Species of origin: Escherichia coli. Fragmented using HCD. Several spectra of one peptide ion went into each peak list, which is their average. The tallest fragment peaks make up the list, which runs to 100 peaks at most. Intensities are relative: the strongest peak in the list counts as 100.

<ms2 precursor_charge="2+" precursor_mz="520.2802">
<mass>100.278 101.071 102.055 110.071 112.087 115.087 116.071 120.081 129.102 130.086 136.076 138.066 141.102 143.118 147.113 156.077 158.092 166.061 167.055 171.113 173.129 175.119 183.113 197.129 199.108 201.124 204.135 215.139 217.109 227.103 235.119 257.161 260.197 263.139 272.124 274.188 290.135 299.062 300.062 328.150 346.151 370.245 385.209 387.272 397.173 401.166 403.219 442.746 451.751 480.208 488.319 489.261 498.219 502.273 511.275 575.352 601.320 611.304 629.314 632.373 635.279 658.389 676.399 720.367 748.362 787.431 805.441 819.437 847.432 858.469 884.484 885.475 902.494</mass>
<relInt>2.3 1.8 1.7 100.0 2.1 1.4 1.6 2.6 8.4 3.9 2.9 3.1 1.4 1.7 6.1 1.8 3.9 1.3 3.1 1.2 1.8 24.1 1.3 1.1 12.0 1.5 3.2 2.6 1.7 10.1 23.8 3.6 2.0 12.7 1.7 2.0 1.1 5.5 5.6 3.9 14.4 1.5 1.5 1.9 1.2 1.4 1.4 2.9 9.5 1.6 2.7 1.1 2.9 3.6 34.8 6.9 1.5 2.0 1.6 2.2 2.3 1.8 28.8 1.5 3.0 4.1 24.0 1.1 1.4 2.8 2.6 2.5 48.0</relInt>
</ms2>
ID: HPETSTLVR
Confidence: confident
Lower-ranked matches: none in contention
Mods: none
Monoisotopic mass: 1038.5458 Da
Protein: Esterase FrsA (frsA, P04335)
Position in protein: 17-25
Residues the ladder does not order: none
Ions assigned: 110.07 imm H | 902.49 y8 | 511.28 parent-H2O(2+) | 676.40 y6 | 175.12 y1 | 805.44 y7 | 235.12 b2 | 346.15 b3-H2O | 199.11 internal PE-CO | 227.10 internal PE | 451.75 y8(2+) | 575.35 y5 | 787.43 y7-H2O | 328.15 internal PET | 158.09 y1-NH3 | 257.16 y2-NH3 | 748.36 b7-H2O | 442.75 y8-H2O(2+) | 488.32 y4 | 884.48 y8-H2O | 215.14 internal TL | 885.48 y8-NH3 | 635.28 b6-H2O | 112.09 imm R-NH3 | 274.19 y2 | 387.27 y3 | 658.39 y6-H2O | 217.11 b2-H2O | 272.12 internal TST-H2O | 102.06 imm E | 629.31 internal PETSTL | 370.25 y3-NH3 | 403.22 internal TSTL | 847.43 b8-H2O | 290.14 internal TST | 197.13 internal TL-H2O